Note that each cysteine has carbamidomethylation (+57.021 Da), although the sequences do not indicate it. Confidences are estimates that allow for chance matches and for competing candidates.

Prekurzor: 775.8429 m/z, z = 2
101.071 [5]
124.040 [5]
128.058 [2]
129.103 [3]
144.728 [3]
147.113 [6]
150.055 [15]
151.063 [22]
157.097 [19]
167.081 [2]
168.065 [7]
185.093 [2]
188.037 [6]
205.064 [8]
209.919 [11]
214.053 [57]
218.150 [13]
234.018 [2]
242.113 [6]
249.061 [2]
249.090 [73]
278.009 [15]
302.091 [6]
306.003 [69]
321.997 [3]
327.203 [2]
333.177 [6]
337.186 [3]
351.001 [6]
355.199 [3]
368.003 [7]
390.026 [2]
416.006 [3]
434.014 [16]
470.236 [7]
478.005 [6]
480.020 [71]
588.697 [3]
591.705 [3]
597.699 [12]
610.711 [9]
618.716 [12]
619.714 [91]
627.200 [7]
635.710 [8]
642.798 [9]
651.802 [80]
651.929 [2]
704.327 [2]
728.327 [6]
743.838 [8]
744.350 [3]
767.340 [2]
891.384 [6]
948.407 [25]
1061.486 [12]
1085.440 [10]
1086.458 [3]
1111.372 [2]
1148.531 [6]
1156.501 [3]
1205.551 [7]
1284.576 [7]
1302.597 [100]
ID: TM(+15.99)PGSLGYEEHDAK
Confidence in the match: 99%
Modifications: oxidation on M2; Cleavages seen: 11 of 13; Measured neutral mass: 1549.671 Da; Order taken from the database: T1-M2
Ions assigned: 129.10 is y(1)-H2O, 147.11 is y(1), 185.09 is b(2)-CH4SO, 218.15 is y(2), 242.11 is int(PGS), 249.09 is b(2), 333.18 is y(3), 355.20 is int(PGSL), 470.24 is y(4), 642.80 is y(12)-H2O^2, 651.80 is y(12)^2, 728.33 is y(6), 891.38 is y(7), 948.41 is y(8), 1061.49 is y(9), 1148.53 is y(10), 1205.55 is y(11), 1284.58 is y(12)-H2O, 1302.60 is y(12)

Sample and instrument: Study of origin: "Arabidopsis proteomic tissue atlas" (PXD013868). The specimen is from Arabidopsis thaliana. Tissues homogenized, trypsin digested; full proteome fractionated by hydrophilic strong anion exchange (24 fractions), phosphopeptides IMAC-enriched and basic RP fractionated; native SEC (Superose 6, 80 fractions); DDA on Q Exactive HF. Conditions of this sample: strain: Columbia-0; genotype: wild type. Protein cleavage by trypsin. Spectra were recorded on Q Exactive HF using HCD fragmentation.